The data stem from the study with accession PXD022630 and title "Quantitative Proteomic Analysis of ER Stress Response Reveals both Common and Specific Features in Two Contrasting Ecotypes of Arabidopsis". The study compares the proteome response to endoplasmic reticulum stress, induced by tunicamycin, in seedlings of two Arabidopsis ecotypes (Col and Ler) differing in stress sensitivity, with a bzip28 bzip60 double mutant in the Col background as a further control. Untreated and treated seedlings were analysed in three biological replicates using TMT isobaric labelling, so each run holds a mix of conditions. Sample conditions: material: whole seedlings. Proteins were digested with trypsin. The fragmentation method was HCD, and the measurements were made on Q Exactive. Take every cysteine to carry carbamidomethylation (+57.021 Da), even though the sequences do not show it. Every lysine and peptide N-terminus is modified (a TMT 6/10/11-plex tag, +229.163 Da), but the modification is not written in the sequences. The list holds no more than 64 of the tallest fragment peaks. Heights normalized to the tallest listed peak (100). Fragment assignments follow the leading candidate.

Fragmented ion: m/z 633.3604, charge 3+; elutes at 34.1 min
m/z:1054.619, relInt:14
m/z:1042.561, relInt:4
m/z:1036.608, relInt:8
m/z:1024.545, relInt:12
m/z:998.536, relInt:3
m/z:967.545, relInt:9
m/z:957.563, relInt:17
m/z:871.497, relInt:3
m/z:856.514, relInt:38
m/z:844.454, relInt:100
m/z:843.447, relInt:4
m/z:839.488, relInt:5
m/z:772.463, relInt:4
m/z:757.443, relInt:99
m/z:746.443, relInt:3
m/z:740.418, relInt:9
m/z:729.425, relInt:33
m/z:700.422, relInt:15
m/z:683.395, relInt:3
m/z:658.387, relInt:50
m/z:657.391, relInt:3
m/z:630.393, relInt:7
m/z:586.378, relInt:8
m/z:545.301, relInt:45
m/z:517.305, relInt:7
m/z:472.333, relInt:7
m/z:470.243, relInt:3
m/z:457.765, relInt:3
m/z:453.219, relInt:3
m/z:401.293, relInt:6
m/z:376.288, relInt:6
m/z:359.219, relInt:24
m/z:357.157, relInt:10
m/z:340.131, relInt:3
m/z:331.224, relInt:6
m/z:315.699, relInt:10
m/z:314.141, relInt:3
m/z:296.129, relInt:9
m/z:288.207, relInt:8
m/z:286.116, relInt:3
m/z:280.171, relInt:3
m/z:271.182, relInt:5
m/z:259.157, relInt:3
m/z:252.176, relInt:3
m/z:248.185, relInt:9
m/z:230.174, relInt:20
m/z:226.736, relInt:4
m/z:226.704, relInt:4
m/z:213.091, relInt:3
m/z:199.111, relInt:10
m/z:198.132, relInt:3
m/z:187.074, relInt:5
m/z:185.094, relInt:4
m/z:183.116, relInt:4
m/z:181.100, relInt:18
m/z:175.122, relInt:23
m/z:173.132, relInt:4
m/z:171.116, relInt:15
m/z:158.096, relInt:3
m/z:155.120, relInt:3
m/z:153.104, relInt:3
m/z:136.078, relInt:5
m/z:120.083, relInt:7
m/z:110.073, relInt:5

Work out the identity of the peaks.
{"y1-NH3": 158.096, "internal PT-CO": 171.116, "y1": 175.122, "internal PT-H2O": 181.100, "internal DP-CO": 185.094, "internal AD": 187.074, "internal PT": 199.111, "internal DP": 213.091, "tag ion": 230.174, "y2-NH3": 271.182, "internal GNN": 286.116, "y2": 288.207, "internal DPT-H2O": 296.129, "internal DPT": 314.141, "a1": 331.224, "internal GNNA": 357.157, "b1": 359.219, "y3": 401.293, "y4": 472.333, "a2": 517.305, "b2": 545.301, "y5": 586.378, "a3": 630.393, "b3": 658.387, "y6-NH3": 683.395, "y6": 700.422, "b4": 729.425, "y7-NH3": 740.418, "y7": 757.443, "y8-NH3": 839.488, "b5": 844.454, "y8": 856.514, "y9": 957.563, "b7-H2O": 1024.545, "y10-H2O": 1036.608, "b7": 1042.561, "y10": 1054.619}

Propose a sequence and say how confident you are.
EWLADPTVGNNAIIR
Estimated probability: 99%